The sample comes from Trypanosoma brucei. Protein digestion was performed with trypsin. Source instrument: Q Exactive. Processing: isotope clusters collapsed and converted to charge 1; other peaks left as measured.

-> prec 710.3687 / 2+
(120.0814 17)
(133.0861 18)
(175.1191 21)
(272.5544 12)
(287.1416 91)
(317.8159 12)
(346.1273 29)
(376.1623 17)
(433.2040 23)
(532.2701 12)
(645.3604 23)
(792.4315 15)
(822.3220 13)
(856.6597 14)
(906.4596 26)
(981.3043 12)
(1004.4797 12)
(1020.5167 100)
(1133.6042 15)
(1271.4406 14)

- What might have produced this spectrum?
  [Acetyl]-MLLNNFIVEER (99%)

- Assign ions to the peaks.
  y1 = 175.1191, y3 = 433.2040, y4 = 532.2701, y5 = 645.3604, y6 = 792.4315, y7 = 906.4596, y8 = 1020.5167, y9 = 1133.6042, b2 = 287.1416, int. NNF = 376.1623, F immonium = 120.0814

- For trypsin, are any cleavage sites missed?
  No missed cleavages.